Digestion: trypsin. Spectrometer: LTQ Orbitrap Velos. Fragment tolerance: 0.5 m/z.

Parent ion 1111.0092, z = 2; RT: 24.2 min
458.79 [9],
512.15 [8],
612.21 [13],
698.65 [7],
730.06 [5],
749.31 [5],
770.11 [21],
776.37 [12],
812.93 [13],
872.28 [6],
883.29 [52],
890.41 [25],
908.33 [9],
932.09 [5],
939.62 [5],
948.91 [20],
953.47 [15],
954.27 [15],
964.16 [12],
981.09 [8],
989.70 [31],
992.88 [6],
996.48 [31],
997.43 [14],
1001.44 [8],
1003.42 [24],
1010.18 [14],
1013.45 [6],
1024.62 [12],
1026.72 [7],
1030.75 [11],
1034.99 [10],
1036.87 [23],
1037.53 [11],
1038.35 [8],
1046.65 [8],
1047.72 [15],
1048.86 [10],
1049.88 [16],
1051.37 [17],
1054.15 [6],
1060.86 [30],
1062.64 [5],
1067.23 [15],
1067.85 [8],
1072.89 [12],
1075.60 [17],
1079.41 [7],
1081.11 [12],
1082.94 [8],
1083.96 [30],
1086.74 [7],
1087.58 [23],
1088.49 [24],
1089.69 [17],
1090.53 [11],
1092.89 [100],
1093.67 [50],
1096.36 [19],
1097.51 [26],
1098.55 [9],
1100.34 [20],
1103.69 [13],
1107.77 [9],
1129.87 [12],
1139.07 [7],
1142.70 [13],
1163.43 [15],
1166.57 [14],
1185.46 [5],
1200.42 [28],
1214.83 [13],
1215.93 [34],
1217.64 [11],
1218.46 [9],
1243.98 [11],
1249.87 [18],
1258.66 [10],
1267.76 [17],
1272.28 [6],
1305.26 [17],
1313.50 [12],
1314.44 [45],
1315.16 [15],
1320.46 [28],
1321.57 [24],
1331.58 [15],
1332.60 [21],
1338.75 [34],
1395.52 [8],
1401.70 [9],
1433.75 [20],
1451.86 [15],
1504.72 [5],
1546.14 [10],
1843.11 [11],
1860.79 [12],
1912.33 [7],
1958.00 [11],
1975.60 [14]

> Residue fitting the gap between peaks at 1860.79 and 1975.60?
They sit 114.81 apart, and that matches aspartate (D) (residue mass 115.03).

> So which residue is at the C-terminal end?
Lysine (K)

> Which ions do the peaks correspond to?
776.37 [y7+] | 890.41 [y8+] | 1003.42 [y9+] | 1166.57 [y10+] | 1267.76 [y11+] | 1338.75 [y12+] | 1451.86 [y13+] | 512.15 [b5+] | 770.11 [b7+] | 883.29 [b8+] | 1331.58 [b12+] | 1860.79 [b17+] | 1975.60 [b18+] | 872.28 [y8-H2O+] | 1433.75 [y13-H2O+] | 1200.42 [b11-H2O+] | 1313.50 [b12-H2O+] | 1314.44 [b12-NH3+]

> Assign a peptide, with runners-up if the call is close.
[-17.0265]-QGDDLEELATYINGQTEDVK, probability 99%

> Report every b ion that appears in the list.
b5, b7, b8, b12, b17 and b18.

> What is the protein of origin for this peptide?
Flagellin B (flaB, P0C6C4), residues 214 to 233.

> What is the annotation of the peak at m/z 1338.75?
The identity of the m/z 1338.75 peak is y12+: the last 12 residues (ATYINGQTEDVK), charge 1+.